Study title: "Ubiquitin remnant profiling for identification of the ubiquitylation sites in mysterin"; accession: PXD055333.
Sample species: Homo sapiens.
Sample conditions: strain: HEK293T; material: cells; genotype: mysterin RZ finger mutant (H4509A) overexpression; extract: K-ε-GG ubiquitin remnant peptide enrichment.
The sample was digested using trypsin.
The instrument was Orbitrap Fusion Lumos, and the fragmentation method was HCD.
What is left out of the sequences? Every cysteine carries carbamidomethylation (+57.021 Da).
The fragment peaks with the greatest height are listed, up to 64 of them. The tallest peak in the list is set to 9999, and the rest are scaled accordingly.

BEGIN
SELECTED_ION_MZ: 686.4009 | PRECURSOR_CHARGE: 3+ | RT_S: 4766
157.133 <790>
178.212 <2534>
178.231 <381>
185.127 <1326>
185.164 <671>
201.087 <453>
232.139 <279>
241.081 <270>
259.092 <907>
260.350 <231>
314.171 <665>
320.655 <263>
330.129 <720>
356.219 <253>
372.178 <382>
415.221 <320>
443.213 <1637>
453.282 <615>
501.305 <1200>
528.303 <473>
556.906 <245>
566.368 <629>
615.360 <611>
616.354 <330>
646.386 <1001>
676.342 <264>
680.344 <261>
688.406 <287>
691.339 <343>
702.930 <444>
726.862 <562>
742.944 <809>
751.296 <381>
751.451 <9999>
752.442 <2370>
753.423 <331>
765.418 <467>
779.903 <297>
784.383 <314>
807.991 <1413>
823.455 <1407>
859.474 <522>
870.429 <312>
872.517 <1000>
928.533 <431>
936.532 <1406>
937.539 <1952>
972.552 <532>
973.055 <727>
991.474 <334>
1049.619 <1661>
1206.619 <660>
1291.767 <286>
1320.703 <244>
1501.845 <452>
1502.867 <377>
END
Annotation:
751.45 → y13++
1049.62 → y10
443.21 → b4
807.99 → y14++
823.46 → y8
936.53 → y9
185.13 → b2
501.31 → y5
646.39 → y11++
872.52 → y15++
259.09 → int(EE)
742.94 → y13-NH3++
157.13 → a2
973.06 → y17++ isotope
330.13 → int(AEE)
314.17 → b3
566.37 → int(IPLK[+114.0429])
453.28 → int(PLK[+114.0429])
615.36 → y6
972.55 → y17++
201.09 → int(AE)
702.93 → y12++
928.53 → y16-NH3++
372.18 → int(EEI)
415.22 → a4
1291.77 → y11
232.14 → y2
241.08 → int(EE-H2O)
Sequence: LAEEIPLK[+114.0429]ILAHNGLVGR
Match probability: 0.99
Calculated mass: 2056.1793 Da
Precursor mass error: +0.8 ppm
Share of listed intensity explained: 66%
Species: Homo sapiens
Order not shown by the fragments: A11-H12, G14-V16, G17-R18